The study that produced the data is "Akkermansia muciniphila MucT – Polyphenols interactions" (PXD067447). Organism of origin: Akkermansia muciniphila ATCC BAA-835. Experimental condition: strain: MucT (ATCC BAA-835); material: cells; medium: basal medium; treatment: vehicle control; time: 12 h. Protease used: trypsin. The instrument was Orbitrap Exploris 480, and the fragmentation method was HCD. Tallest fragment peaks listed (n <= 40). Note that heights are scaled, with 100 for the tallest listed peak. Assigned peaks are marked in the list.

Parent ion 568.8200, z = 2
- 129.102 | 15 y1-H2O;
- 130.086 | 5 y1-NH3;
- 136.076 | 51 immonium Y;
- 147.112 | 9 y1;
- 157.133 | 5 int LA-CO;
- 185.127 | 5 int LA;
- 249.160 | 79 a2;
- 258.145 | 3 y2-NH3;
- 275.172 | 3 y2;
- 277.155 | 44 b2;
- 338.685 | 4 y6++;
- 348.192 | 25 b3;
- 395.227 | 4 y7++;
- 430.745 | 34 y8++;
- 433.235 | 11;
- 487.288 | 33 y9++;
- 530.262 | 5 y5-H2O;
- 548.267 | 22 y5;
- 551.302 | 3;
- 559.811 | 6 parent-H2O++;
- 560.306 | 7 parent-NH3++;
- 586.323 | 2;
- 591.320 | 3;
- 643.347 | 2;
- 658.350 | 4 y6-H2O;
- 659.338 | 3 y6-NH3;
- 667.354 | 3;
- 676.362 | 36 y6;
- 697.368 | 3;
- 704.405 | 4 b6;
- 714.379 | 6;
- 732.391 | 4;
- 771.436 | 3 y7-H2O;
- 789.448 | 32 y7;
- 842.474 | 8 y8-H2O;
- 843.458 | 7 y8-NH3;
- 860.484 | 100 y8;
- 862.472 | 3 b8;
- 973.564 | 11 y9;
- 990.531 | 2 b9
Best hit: YLALKDGTQK (confidence 99%)
Calculated monoisotopic mass: 1135.6237 Da; Precursor error: +1.5 ppm; Explained intensity: 94%; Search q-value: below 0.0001; From protein: Uncharacterized protein (Amuc_1426, B2UKX5); Position in protein: 196-205; Species: Akkermansia muciniphila; Precursor neutral mass: 1135.625 Da